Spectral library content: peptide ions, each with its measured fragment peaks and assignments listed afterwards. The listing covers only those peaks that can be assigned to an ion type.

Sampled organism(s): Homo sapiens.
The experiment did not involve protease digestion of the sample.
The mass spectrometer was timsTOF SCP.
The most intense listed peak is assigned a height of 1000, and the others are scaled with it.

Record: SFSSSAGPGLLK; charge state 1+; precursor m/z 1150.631
260.20=43 y2
268.17=48 internal PGL
325.19=52 internal GPGL
381.25=63 internal PGLL
409.17=27 b4
430.30=30 y4
527.36=910 y5
549.23=49 b6-H2O
584.38=1000 y6
606.25=175 b7-H2O
624.26=42 b7
655.41=334 y7
742.45=232 y8
760.33=125 b9-H2O
778.34=102 b9
829.48=188 y9
863.43=131 a10
873.41=164 b10-H2O
891.42=167 b10
916.52=164 y10
986.49=58 b11-H2O
1004.52=125 b11
1132.61=117 p-H2O
Match confidence: 99%